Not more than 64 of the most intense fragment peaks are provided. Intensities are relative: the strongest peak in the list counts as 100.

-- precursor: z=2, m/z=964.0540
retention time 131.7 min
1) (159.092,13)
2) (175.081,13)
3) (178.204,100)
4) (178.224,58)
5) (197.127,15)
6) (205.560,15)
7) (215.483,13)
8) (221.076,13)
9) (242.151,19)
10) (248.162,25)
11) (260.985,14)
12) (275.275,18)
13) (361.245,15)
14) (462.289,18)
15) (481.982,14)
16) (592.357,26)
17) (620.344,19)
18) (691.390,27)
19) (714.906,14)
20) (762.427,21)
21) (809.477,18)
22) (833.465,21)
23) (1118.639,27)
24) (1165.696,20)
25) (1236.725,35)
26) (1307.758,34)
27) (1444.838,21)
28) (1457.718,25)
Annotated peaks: 248.162: y(2) +TK, 361.245: y(3) +L, 462.289: y(4) +T, 809.477: y(7) +YAL, 1165.696: y(11), 1236.725: y(12) +A, 1307.758: y(13) +A, 1444.838: y(14) +H, 242.151: b(3) +AGL, 620.344: b(7), 691.390: b(8) +A, 762.427: b(9) +A, 833.465: b(10) +A, 1118.639: b(13) +ITA, 592.357: a(7)
Potential peptides: {"AGLLGAHAAAITAYALTLTK": 0.99}
Explained intensity: 51%; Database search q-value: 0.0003; Termini: one end was not made by the enzyme

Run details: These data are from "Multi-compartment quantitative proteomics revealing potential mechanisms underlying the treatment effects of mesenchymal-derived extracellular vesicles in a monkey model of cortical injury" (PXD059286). Organism of origin: Macaca mulatta. Sample conditions: material: depleted plasma; health: cortical injury of primary motor cortex; time: 14 days after injury (before second infusion). Digest: trypsin. The measurements used Orbitrap Fusion Lumos as the mass spectrometer and HCD for fragmentation.